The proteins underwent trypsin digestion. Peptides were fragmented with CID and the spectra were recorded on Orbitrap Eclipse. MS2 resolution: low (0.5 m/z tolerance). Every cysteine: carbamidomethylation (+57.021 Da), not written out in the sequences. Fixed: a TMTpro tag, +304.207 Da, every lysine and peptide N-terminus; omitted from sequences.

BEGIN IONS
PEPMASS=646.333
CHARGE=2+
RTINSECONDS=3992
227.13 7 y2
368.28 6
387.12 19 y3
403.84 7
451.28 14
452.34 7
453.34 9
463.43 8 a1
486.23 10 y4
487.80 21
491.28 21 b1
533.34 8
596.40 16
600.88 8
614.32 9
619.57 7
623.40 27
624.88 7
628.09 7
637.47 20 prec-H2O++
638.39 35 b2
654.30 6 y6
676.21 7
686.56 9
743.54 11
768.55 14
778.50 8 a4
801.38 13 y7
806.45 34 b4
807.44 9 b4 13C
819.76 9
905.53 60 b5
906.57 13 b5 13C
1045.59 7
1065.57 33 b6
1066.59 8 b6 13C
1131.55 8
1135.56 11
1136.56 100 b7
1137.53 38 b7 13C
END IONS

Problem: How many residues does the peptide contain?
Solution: 8 amino acid residues.

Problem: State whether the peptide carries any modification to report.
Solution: Negative.

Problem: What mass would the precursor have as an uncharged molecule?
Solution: The neutral mass is 1290.651 Da, from (m/z − 1.00728) × 2.

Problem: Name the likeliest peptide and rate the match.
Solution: WFPAVCAH
Reliability: 99%
Competing matches: none

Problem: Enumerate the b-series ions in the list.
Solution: b1, b2, b4, b5, b6 and b7.